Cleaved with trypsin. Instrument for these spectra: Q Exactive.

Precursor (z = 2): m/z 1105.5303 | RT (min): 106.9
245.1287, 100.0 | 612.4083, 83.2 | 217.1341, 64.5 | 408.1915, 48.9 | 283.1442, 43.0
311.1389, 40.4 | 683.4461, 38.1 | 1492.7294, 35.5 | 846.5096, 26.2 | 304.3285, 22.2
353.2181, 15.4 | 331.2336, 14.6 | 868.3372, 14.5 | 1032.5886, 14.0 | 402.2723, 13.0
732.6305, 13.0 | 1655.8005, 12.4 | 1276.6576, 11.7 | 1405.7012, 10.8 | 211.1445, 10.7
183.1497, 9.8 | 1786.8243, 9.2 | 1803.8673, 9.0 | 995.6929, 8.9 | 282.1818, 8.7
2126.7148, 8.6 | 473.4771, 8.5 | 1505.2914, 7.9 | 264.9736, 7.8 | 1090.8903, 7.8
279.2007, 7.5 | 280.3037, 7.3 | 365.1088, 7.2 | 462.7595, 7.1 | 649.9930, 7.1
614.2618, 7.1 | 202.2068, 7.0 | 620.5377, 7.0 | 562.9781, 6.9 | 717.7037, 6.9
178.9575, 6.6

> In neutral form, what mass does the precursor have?
That works out to 2209.046 Da: (m/z − 1.00728) × 2.

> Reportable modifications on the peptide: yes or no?
No reportable modification.

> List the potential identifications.
1. FYPFYSEEDWYAPIAALK, confident, 99%

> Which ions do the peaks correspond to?
int(PI-CO) (183.1497), int(PI) (211.1445), int(PF-CO) (217.1341), int(PF) (245.1287), int(API) (282.1818), a2 (283.1442), b2 (311.1389), y3 (331.2336), int(APIA) (353.2181), y4 (402.2723), b3 (408.1915), y6 (612.4083), y7 (683.4461), y8 (846.5096), y9 (1032.5886), y11 (1276.6576), y12 (1405.7012), y13 (1492.7294), y14 (1655.8005)

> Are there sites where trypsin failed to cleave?
Zero missed sites.

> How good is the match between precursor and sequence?
The calculated m/z comes out at 1105.5277, for an error of +2.4 ppm.

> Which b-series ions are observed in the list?
b2 and b3.